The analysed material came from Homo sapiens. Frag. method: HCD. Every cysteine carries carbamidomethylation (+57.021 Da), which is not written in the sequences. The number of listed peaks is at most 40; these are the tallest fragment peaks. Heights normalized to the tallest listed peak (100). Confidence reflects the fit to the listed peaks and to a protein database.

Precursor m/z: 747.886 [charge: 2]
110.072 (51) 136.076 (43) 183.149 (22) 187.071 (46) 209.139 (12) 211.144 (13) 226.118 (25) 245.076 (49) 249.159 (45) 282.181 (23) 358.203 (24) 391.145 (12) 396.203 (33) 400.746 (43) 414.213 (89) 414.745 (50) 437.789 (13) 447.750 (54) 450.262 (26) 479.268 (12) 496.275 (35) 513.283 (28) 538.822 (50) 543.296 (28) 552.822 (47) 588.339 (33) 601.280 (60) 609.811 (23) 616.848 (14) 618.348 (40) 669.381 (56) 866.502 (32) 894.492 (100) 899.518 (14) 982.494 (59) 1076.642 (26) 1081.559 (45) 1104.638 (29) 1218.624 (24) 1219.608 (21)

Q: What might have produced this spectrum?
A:
1. YLHVRPQPLAGED 0.99

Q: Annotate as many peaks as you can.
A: 110.072 = immonium H, 136.076 = immonium Y, 183.149 = int. PL-28, 187.071 = int. GE, 211.144 = int. PL, 226.118 = int. PQ, 245.076 = y2-18, 249.159 = a2, 282.181 = int. PLA, 391.145 = y4, 396.203 = b3-18, 414.213 = b3, 447.750 = b7^2, 479.268 = int. RPQP, 496.275 = b8^2, 513.283 = b4, 552.822 = b9^2, 588.339 = b10^2, 601.280 = y6, 609.811 = y11^2, 616.848 = b11^2, 669.381 = b5, 866.502 = a7, 894.492 = b7, 982.494 = y9, 1081.559 = y10, 1104.638 = b9, 1218.624 = y11

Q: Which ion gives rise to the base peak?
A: The peak at m/z 894.492 belongs to b7, i.e. the first 7 residues (YLHVRPQ), charge 1+.

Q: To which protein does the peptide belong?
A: E3 ubiquitin-protein ligase RNF31 (RNF31, Q96EP0), residues 1033 to 1045.